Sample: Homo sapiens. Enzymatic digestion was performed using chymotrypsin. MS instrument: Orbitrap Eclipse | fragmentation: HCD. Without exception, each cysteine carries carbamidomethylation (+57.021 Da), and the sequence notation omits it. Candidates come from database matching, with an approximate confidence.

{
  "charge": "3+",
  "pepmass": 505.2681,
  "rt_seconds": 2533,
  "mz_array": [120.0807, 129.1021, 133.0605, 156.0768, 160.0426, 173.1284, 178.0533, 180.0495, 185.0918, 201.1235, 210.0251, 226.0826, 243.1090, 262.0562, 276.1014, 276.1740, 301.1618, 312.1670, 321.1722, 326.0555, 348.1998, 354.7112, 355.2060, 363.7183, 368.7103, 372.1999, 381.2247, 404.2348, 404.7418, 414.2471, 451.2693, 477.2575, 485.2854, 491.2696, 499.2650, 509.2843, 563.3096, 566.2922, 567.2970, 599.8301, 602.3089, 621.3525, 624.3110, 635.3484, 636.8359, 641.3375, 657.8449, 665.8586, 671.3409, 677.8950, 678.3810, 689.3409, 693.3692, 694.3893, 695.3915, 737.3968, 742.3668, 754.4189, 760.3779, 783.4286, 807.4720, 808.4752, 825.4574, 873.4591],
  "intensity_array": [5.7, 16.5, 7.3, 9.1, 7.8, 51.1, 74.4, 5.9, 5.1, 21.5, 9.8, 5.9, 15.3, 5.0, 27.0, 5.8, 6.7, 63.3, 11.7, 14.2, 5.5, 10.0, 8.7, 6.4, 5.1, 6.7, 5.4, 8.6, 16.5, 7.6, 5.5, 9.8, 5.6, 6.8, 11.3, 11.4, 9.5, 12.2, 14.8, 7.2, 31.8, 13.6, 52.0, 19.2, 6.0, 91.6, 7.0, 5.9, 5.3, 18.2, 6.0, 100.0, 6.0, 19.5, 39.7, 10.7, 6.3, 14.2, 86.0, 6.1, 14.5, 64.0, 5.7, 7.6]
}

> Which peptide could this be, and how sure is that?
QLRQDIASGRLPC
Confidence: near certain, 99%

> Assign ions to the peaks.
276.10 = y2+, 301.16 = internal SGR, 312.17 = b5-H2O++, 321.17 = b5++, 368.71 = b6-H2O++, 372.20 = internal ASGR, 381.22 = b3-NH3+, 414.25 = internal SGRL, 499.27 = p-H2O+++, 509.28 = b4-NH3+, 563.31 = b10++, 602.31 = y5+, 624.31 = b5-NH3+, 641.34 = b5+, 689.34 = y6+, 693.37 = y12++, 737.40 = b6-NH3+, 742.37 = y7-H2O+, 754.42 = b6+, 760.38 = y7+, 825.46 = b7+, 873.46 = y8+

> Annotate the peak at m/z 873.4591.
m/z 873.4591 is labelled y8+, which refers to the last 8 residues (IASGRLPC), charge 1+.

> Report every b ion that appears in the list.
b5, b6, b7 and b10.